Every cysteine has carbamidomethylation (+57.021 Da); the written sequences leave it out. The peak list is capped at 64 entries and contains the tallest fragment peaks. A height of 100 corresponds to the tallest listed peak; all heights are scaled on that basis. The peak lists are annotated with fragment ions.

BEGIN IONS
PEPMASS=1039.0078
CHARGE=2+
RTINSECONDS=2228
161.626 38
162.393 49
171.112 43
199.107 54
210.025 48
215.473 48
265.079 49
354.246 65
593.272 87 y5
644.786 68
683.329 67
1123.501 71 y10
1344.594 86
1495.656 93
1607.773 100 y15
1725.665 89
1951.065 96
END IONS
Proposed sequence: ATVPTIGDQASAMQLSQCAK [toss-up]
Precursor neutral mass: 2076.001 Da

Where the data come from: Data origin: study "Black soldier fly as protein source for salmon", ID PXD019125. Organism: Salmo salar. Sample conditions: material: skin mucus; time: 7 weeks of feeding. Digestion enzyme: trypsin. Fragmentation: HCD; instrument: Q Exactive.